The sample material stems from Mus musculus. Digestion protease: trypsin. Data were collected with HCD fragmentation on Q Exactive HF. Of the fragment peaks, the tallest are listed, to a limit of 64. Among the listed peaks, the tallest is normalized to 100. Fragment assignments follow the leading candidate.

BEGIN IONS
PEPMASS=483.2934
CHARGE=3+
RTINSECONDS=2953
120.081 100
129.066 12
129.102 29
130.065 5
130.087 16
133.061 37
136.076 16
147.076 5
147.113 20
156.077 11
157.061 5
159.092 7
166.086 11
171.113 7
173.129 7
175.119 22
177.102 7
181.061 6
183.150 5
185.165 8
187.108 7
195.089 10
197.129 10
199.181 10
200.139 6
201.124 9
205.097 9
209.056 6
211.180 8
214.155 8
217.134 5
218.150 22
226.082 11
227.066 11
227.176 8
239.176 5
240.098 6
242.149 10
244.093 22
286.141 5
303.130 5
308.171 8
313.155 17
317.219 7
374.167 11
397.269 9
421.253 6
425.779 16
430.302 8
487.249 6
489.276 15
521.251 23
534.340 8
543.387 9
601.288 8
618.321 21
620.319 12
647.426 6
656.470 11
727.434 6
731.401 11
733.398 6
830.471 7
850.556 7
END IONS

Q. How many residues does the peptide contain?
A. Number of residues: 13.

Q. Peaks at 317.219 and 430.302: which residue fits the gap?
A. The gap amounts to 113.083; the matching residue is leucine or isoleucine (L/I) at residue mass 113.084.

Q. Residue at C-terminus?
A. K = lysine.

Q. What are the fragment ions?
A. 147.113 y1 +K; 218.150 y2 +A; 317.219 y3 +V; 430.302 y4 +L; 543.387 y5 +L; 656.470 y6 +L; 397.269 y7++ +H; 850.556 y8 +G; 425.779 y8++; 244.093 b2 +DQ; 129.102 y1-H2O; 130.087 y1-NH3; 200.139 y2-H2O; 201.124 y2-NH3; 226.082 b2-H2O; 227.066 b2-NH3; 308.171 int(LGH)

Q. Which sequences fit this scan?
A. DQQLLGHLLLVAK
Confidence: secure, 99%

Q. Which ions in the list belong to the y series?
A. y1, y2, y3, y4, y5, y6, y7 and y8.

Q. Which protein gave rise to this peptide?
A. Adenosine 5'-monophosphoramidase HINT2 (Hint2, Q9D0S9), residues 107 to 119.

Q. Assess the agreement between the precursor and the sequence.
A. Error +1.7 ppm vs. calculated m/z 483.2926.

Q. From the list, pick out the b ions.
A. b2.